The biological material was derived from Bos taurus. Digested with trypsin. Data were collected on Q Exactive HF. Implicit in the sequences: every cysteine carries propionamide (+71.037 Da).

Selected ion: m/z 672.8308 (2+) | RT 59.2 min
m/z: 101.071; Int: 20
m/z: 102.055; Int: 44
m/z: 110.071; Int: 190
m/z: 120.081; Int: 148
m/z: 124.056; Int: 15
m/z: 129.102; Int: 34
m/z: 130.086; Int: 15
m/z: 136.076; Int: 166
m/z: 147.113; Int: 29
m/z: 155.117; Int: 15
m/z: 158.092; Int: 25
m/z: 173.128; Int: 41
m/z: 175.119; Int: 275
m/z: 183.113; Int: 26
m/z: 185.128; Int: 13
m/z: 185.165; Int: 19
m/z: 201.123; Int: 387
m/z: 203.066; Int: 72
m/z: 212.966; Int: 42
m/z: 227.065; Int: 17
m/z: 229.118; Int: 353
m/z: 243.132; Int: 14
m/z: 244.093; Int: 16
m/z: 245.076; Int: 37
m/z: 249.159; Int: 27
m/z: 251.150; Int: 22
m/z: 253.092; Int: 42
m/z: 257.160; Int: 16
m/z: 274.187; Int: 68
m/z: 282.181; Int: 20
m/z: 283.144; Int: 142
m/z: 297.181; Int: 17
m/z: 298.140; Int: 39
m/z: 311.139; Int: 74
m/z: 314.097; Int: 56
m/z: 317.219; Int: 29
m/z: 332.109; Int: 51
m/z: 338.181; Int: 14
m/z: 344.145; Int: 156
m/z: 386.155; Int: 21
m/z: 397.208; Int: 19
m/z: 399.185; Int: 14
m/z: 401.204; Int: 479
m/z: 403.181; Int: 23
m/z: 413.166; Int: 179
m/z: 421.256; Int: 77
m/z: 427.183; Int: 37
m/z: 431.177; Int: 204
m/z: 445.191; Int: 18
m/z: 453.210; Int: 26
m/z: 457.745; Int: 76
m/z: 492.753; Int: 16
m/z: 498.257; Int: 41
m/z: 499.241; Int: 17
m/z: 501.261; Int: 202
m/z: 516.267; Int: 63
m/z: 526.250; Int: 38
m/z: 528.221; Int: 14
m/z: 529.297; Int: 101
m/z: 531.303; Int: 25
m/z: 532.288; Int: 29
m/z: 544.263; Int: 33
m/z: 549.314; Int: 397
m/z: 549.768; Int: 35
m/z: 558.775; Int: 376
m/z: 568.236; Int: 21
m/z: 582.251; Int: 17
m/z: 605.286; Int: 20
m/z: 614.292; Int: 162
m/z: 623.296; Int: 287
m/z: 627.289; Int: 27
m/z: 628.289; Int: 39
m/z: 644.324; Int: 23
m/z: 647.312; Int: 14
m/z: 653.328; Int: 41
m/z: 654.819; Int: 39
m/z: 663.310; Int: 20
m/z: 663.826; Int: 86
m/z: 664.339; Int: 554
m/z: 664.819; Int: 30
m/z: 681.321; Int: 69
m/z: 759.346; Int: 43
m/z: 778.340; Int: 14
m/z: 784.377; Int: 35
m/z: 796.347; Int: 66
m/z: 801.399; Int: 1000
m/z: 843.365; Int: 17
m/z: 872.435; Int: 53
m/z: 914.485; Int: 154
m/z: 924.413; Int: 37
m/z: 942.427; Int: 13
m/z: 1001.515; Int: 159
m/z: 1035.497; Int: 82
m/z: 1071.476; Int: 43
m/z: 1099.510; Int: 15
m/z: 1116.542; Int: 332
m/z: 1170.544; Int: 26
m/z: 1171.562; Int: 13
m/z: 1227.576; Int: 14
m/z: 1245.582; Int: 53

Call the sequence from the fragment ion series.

Charge 2+ and m/z 672.8308 put the neutral mass of the precursor at 1343.647 Da.

y series, C-terminal end first, starting from the mass of water plus a proton (19.018):
y1 175.119: +156.101 = R
y2 274.187: +99.068 = V
y3 421.256: +147.069 = F
y4 549.314: +128.058 = Q
y5 664.339: +115.025 = D
y6 801.399: +137.060 = H
y7 914.485: +113.086 = L/I
y8 1001.515: +87.030 = S
y9 1116.542: +115.027 = D
y10 1245.582: +129.040 = E
Interval from the last y ion to the full peptide (MH+): 99.07 = V

b ladder, starting at 1.007 for a proton, read from the N-terminus:
b2 229.118: +228.111 = a gap that fits D + L/I, or E + V, or M + P (order open)
b3 344.145: +115.027 = D
b4 431.177: +87.032 = S
b5 544.263: +113.086 = L/I
b6 681.321: +137.058 = H
b7 796.347: +115.026 = D
b8 924.413: +128.066 = Q
b9 1071.476: +147.063 = F
b10 1170.544: +99.068 = V
Delta (MH+ - H2O - last b): 156.10 = R

The matching sequence is VEDSIHDQFVR, which has a calculated mass of 1343.647 Da. Telling L from I takes more than these masses.

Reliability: very strong
Explained peaks: 175.119 y1 | 274.187 y2 | 421.256 y3 | 549.314 y4 | 664.339 y5 | 801.399 y6 | 401.204 y6 2+ | 914.485 y7 | 457.745 y7 2+ | 1001.515 y8 | 501.261 y8 2+ | 1116.542 y9 | 558.775 y9 2+ | 1245.582 y10 | 623.296 y10 2+ | 229.118 b2 | 344.145 b3 | 431.177 b4 | 544.263 b5 | 681.321 b6 | 796.347 b7 | 924.413 b8 | 1071.476 b9 | 1170.544 b10 | 158.092 y1-NH3 | 257.160 y2-NH3 | 531.303 y4-H2O | 532.288 y4-NH3 | 647.312 y5-NH3 | 784.377 y6-NH3 | 492.753 y8-NH3 2+ | 1099.510 y9-NH3 | 549.768 y9-H2O 2+ | 1227.576 y10-H2O | 614.292 y10-H2O 2+ | 413.166 b4-H2O | 526.250 b5-H2O | 663.310 b6-H2O | 778.340 b7-H2O | 201.123 a2 | 403.181 a4 | 516.267 a5 | 653.328 a6 | 663.826 precursor-H2O 2+ | 203.066 int(DS) | 227.065 int(ED-H2O) | 244.093 int(DQ) | 245.076 int(ED) | 251.150 int(IH) | 253.092 int(HD) | 314.097 int(EDS-H2O) | 332.109 int(EDS) | 338.181 int(SIH) | 445.191 int(EDSI) | 453.210 int(DSIH) | 528.221 int(HDQF) | 101.071 imm(Q) | 102.055 imm(E) | 110.071 imm(H) | 120.081 imm(F)